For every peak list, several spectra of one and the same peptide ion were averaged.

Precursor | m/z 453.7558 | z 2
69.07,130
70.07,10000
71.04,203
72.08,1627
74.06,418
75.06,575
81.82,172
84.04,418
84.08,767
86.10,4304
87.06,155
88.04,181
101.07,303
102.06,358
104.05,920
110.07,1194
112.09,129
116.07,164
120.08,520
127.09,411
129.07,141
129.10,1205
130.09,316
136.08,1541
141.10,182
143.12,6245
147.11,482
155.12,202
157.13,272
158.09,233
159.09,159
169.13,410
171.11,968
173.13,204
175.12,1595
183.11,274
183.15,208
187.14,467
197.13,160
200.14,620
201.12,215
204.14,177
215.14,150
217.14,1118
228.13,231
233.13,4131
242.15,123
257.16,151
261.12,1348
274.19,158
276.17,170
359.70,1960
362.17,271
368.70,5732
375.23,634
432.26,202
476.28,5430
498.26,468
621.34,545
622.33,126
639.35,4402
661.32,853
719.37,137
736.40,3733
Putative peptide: GIPYTTVR
Posterior probability: 99%
Modifications: none | Elemental formula: C41H67N11O12 | Monoisotopic mass: 905.4971 Da | Organism: Escherichia coli | Residues whose order the peaks leave open: G1-I2
Peak identities: imm. P = 70.07, a2 = 143.12, y6(2+) = 368.70, y4 = 476.28, y5 = 639.35, imm. L/I = 86.10, internal PY-28 = 233.13, y6 = 736.40, y6-18(2+) = 359.70, imm. V = 72.08, y1 = 175.12, imm. Y = 136.08, internal PY = 261.12, b2 = 171.11, y3 = 375.23, y5-18 = 621.34, imm. T = 74.06, internal TV-18 = 183.11, internal PYT = 362.17, y1-17 = 158.09, internal TV = 201.12, internal TV-28 = 173.13, y2 = 274.19, y2-17 = 257.16, y6-17 = 719.37, imm. R-17 = 112.09, y5-18+i = 622.33

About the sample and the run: Origin (species): Escherichia coli. Fragment ions were generated by HCD.